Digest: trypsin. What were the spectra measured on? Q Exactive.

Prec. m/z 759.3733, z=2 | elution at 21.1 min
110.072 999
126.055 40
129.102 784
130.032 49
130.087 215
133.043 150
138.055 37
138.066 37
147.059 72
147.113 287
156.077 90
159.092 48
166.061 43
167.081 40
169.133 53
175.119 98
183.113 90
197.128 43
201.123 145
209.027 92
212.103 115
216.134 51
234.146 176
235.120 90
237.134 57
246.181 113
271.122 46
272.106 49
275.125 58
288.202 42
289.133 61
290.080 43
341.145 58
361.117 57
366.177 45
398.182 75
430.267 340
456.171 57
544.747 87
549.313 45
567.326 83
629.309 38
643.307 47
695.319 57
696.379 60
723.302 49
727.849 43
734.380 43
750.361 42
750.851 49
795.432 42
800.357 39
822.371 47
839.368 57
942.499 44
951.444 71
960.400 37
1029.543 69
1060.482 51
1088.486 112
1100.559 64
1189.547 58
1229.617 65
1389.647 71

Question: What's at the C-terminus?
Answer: Lysine (K)

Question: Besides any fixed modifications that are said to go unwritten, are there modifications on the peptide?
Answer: Yes; carbamidomethylation on C2.

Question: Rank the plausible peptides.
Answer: KC[Carbamidomethyl]EASFVEHPVSK - 0.99

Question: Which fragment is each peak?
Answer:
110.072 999 imm H
126.055 40 ?
129.102 784 y(1)-H2O
130.032 49 ?
130.087 215 y(1)-NH3
133.043 150 imm C(cam)
138.055 37 ?
138.066 37 ?
147.059 72 ?
147.113 287 y(1)
156.077 90 ?
159.092 48 ?
166.061 43 ?
167.081 40 ?
169.133 53 int(PV-CO)
175.119 98 ?
183.113 90 ?
197.128 43 int(PV)
201.123 145 ?
209.027 92 ?
212.103 115 ?
216.134 51 y(2)-H2O
234.146 176 y(2)
235.120 90 int(HP)
237.134 57 ?
246.181 113 ?
271.122 46 b(2)-H2O
272.106 49 b(2)-NH3
275.125 58 ?
288.202 42 ?
289.133 61 b(2)
290.080 43 int(C[Carbamidomethyl]E)
341.145 58 ?
361.117 57 int(C[Carbamidomethyl]EA)
366.177 45 int(VEH)
398.182 75 ?
430.267 340 y(4)
456.171 57 ?
544.747 87 b(9)^2+
549.313 45 y(5)-H2O
567.326 83 y(5)
629.309 38 ?
643.307 47 ?
695.319 57 y(12)^2+
696.379 60 y(6)
723.302 49 b(6)
727.849 43 ?
734.380 43 ?
750.361 42 p-H2O^2+
750.851 49 p-NH3^2+
795.432 42 y(7)
800.357 39 ?
822.371 47 b(7)
839.368 57 ?
942.499 44 y(8)
951.444 71 ?
960.400 37 ?
1029.543 69 y(9)
1060.482 51 a(9)
1088.486 112 b(9)
1100.559 64 y(10)
1189.547 58 ?
1229.617 65 y(11)
1389.647 71 y(12)

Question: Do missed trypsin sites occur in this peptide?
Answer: 1, after K1.

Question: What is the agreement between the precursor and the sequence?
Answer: Error -1.6 ppm vs. calculated m/z 759.3745.

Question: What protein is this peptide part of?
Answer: Integrin beta subunit VWA domain-containing protein (M514_10485, A0A085MYG1), residues 89 to 101; the same sequence is also encoded elsewhere (other genes: 1).